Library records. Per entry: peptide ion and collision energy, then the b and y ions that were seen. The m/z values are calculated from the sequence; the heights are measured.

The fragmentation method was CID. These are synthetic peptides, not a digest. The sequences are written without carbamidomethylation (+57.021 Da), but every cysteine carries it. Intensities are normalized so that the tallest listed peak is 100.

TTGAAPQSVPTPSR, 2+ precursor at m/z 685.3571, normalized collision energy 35
331.161, 3 b4
359.204, 9 y3
402.198, 12 b5
460.251, 2 y4
484.762, 12 y9(2+)
520.280, 4 y10(2+)
557.304, 100 y5
584.309, 8 y12(2+)
627.310, 3 b7
656.373, 6 y6
714.342, 3 b8
743.405, 6 y7
813.410, 45 b9
871.463, 2 y8
910.463, 1 b10
968.516, 89 y9
1011.511, 9 b11
1039.553, 12 y10
1167.612, 5 y12

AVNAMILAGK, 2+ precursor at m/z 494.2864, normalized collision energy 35
171.113, 17 b2
204.134, 9 y2
275.171, 22 y3
285.156, 11 b3
356.193, 16 b4
388.255, 18 y4
409.234, 22 y8(2+)
458.768, 6 y9(2+)
487.233, 3 b5
501.340, 17 y5
600.317, 11 b6
632.380, 34 y6
703.417, 21 y7
713.401, 18 b7
784.439, 13 b8
817.460, 100 y8
841.460, 2 b9

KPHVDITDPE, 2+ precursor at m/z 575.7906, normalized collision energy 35
226.155, 15 b2
245.113, 64 y2
360.140, 8 y3
363.214, 2 b3
453.738, 9 b8(2+)
461.188, 4 y4
462.282, 16 b4
463.217, 3 y8(2+)
502.264, 14 b9(2+)
689.299, 3 y6
690.393, 10 b6
788.367, 2 y7
791.441, 11 b7
906.468, 100 b8
925.426, 26 y8
1003.521, 1 b9
1022.479, 2 y9

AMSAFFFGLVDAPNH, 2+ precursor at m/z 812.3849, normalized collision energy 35
270.120, 4 y2
290.117, 2 b3
361.154, 3 b4
367.172, 55 y3
438.210, 72 y4
508.222, 11 b5
553.237, 86 y5
632.311, 4 y11(2+)
652.305, 83 y6
655.291, 27 b6
667.830, 3 y12(2+)
711.346, 13 y13(2+)
765.389, 29 y7
776.866, 1 y14(2+)
802.359, 22 b7
822.410, 100 y8
859.381, 9 b8
969.479, 92 y9
972.465, 39 b9
1071.533, 57 b10
1116.547, 87 y10
1186.560, 58 b11
1257.597, 55 b12
1263.616, 37 y11
1334.653, 6 y12
1421.685, 7 y13
1468.693, 2 b14

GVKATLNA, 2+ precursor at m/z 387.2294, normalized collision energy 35
157.097, 26 b2
204.098, 28 y2
229.142, 1 b5(2+)
285.192, 9 b3
309.184, 4 y6(2+)
317.182, 15 y3
342.706, 100 b7(2+)
356.229, 13 b4
358.719, 12 y7(2+)
418.230, 7 y4
457.277, 20 b5
489.267, 19 y5
570.361, 49 b6
617.362, 66 y6
684.404, 27 b7